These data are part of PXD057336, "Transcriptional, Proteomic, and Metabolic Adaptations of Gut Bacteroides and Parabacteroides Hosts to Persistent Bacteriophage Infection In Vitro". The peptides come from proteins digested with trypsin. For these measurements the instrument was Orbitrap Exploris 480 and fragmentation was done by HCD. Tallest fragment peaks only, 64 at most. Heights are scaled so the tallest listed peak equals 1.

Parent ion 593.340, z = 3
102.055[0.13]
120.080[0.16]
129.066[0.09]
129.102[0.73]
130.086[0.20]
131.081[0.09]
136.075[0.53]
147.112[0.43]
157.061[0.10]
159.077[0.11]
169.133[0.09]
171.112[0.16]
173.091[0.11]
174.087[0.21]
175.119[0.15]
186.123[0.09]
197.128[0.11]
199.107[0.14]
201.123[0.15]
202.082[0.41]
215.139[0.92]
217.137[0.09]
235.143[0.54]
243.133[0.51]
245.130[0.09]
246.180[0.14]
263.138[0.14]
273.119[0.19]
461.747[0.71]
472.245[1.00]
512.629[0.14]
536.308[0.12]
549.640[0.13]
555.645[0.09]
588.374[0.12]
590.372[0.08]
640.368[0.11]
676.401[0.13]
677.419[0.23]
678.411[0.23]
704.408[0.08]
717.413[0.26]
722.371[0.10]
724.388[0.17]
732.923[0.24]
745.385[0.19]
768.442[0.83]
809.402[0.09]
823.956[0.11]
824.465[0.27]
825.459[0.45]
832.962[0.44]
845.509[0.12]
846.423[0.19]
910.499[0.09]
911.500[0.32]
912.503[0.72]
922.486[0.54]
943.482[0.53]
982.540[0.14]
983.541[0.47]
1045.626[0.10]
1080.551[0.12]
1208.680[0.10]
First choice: IEAGKAYSLKEAASLVK
Estimated confidence: 0.99
Other candidates: n/a
Modifications: none
Calculated monoisotopic mass: 1776.9985 Da
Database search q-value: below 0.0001
Observed mass: 1776.998 Da
Order not fixed by the main ion series: S8-L9, A12-L15
Peak identities: 102.06 = imm. E | 129.10 = y1-H2O | 130.09 = y1-NH3 | 136.08 = imm. Y | 147.11 = y1 | 215.14 = a2 | 243.13 = b2 | 246.18 = y2 | 512.63 = y15+++ | 555.65 = y16+++ | 588.37 = y6 | 640.37 = y12++ | 704.41 = y13++ | 717.41 = y7 | 732.92 = y14++ | 768.44 = y15++ | 823.96 = y16-H2O++ | 832.96 = y16++ | 845.51 = y8 | 1045.63 = y10 | 1208.68 = y11